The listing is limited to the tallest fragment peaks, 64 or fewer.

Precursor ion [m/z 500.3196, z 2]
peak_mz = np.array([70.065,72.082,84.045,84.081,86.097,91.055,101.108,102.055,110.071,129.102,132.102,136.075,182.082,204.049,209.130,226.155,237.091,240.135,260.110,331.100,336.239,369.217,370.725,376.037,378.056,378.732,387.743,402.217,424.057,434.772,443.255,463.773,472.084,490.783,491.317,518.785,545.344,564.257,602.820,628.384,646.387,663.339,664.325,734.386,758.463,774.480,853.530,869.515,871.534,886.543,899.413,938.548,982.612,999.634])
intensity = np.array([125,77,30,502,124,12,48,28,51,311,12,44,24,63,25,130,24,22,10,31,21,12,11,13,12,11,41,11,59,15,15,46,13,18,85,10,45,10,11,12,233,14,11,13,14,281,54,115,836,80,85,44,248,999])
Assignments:
132.102,y1 +L
545.344,y5
646.387,y6 +T
774.480,y7 +K
387.743,y7^2
871.534,y8 +P
226.155,b2 +KP
434.772,b8^2
628.384,y6-H2O
853.530,y8-H2O
209.130,b2-NH3
336.239,b3-H2O
101.108,a1
491.317,parent-H2O^2
999.634,parent
70.065,immonium P
84.081,immonium K-NH3
86.097,immonium L/I
Candidates, best first:
1. KPKTGRSLL: 99%
Modifications: none; Molecular formula: C44H82N14O12; Error: +1.0 ppm; Bond coverage: 5 of 8; Protein: Cell division cycle protein 27 homolog (CDC27, P30260); Organism: Homo sapiens; Observed mass: 998.625 Da; Order not fixed by the main ion series: G5-L8

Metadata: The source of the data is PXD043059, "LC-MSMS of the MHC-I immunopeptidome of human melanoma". Sample: Homo sapiens. Recorded for this sample: extract: MHC class I immunoprecipitated peptides. The experiment did not involve protease digestion of the sample. These spectra were measured on orbitrap.